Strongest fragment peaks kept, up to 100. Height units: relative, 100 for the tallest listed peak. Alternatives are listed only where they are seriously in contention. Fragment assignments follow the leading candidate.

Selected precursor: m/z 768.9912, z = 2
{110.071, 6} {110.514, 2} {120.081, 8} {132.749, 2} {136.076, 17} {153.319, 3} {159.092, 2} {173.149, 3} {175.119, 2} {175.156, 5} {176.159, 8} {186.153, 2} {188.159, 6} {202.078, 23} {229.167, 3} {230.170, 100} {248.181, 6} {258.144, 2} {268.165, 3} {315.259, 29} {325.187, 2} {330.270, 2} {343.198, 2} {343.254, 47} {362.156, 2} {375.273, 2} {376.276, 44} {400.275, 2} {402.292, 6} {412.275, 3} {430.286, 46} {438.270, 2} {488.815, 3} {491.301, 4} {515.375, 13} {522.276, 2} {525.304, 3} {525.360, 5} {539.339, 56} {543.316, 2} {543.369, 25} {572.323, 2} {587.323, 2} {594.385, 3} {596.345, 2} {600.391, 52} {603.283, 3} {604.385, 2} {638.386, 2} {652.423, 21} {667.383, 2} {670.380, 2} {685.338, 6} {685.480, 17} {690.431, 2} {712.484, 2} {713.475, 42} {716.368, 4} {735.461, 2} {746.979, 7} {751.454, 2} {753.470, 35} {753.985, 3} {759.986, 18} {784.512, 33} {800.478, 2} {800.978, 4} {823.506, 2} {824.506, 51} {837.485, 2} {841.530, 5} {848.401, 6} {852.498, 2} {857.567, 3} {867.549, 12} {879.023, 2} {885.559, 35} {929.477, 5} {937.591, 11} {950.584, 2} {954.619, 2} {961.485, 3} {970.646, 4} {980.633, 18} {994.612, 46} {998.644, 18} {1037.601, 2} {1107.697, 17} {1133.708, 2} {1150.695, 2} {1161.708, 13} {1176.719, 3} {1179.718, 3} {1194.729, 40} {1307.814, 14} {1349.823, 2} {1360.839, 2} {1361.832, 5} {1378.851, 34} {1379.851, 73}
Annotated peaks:
y1	376.28
y2	539.34
y3	652.42
y4	753.47
y5	824.51
y6	937.59
y7	994.61
y8	1107.70
y9	1194.73
b1	343.25
b2	430.29
b3	543.37
b4	600.39
b5	713.48
b6	784.51
b7	885.56
b8	998.64
b9	1161.71
y4-H2O	735.46
y9-H2O	1176.72
b2-H2O	412.28
b3-H2O	525.36
b7-H2O	867.55
b8-H2O	980.63
a1	315.26
a2	402.29
a3	515.38
a5	685.48
a7	857.57
a8	970.65
a9	1133.71
precursor-H2O^2	759.99
int(SLG)	258.14
int(GIAT)	343.20
imm Y	136.08
intact tag	230.17
Sequence: (tmt)-LSLGIATIYK(tmt) 0.99
PTMs: a TMT 6/10/11-plex tag on the N-terminus and a TMT 6/10/11-plex tag on K10
Formula: C67[13C]8H127N13[15N]2O18
Calculated mass: 1535.9693 Da
Error: -0.9 ppm
Explained intensity: 73%
Backbone bonds with an ion: 9 of 9
Order not shown by the fragments: none

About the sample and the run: The sample was obtained from Chryseobacterium sp. P567. Sample conditions: strain: WX1; material: cells; time: 24 h; medium: doxycycline degradation medium. Digested with trypsin. Data were collected with HCD fragmentation on Orbitrap Exploris 480.